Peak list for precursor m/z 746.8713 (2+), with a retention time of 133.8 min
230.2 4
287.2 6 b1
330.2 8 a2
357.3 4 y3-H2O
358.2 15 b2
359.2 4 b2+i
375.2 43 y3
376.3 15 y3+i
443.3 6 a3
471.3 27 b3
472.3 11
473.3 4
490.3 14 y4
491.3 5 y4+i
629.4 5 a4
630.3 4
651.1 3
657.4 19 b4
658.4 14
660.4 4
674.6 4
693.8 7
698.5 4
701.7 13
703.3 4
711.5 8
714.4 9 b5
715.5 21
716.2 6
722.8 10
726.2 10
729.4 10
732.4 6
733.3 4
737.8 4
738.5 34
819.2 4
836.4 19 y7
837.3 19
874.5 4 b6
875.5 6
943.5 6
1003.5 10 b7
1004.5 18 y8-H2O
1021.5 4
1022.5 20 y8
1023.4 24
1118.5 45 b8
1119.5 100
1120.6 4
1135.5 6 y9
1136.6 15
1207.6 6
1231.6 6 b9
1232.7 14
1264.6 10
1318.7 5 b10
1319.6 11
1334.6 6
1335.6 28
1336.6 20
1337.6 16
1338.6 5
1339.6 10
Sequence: [+229.1629]-GALWGC[+57.0215]EDISR (prob. 99%)
Modifications: a TMT 6/10/11-plex tag on the N-terminus and carbamidomethylation on C6; Error: -4.2 ppm; Explained intensity: 39%; Backbone bonds with an ion: 10 of 10; Stretches of unproven order: none

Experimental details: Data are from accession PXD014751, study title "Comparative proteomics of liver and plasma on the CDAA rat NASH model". Organism of origin: Rattus norvegicus. Sample conditions: strain: Han Wistar (RjHan:WI); time: 12 weeks on diet; diet: CDAA and CSAA animals mixed in one TMT plex. Digested with trypsin. Recorded with CID fragmentation (instrument: Orbitrap Fusion Lumos). Fragments were measured at unit resolution, so match them within 0.5 m/z.